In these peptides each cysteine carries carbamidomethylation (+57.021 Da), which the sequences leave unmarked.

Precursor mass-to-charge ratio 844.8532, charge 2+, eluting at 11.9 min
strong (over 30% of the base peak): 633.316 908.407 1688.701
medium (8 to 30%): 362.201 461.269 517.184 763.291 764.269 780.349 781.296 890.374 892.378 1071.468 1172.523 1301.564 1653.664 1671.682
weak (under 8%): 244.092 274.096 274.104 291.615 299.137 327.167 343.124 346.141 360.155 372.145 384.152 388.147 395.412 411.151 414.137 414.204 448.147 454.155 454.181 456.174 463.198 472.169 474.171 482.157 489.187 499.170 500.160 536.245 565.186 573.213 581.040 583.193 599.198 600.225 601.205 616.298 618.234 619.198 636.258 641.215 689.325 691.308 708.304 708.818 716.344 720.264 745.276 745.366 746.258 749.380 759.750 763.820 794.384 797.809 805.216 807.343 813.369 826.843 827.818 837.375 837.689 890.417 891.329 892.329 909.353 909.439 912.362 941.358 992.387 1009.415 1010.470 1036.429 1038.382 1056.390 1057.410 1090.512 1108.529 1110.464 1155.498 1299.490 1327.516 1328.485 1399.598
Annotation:
ion	m/z
y3	362.201
y4	461.269
y6	633.316
y7	780.349
y8	908.407
y9	1071.468
y9++	536.245
y10	1172.523
y11	1301.564
y12++	708.304
b3	274.104
b4	388.147
b5	517.184
b6	618.234
b7	781.296
b8	909.353
b9	1056.390
b12	1327.516
y6-NH3	616.298
y10-NH3	1155.498
y13-H2O++	763.820
b5-H2O	499.170
b5-NH3	500.160
b6-H2O	600.225
b6-NH3	601.205
b7-H2O	763.291
b7-NH3	764.269
b8-H2O	891.329
b8-NH3	892.329
b9-CH4SO	992.387
b9-H2O	1038.382
precursor	1688.701
EN internal	244.092
QM[Oxidation]GD internal	448.147
Best hit: SGENETYQM[Oxidation]GDVSQK (prob. 0.99)
Formula: C67H105N19O30S; Theoretical neutral mass: 1687.6995 Da; Mass error: -4.6 ppm; Matched intensity: 64%; From protein: Single-stranded DNA-binding protein, mitochondrial (SSBP1, Q32PB0); Residues: 67-81; Species: Bos taurus; Measured neutral mass: 1687.692 Da; Order not fixed by the main ion series: S1-E3, G10-D11, S13-K15

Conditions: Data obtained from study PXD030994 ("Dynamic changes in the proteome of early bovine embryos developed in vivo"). Biological source: Bos taurus. Proteins were proteolysed with trypsin. Acquisition was done on timsTOF Pro.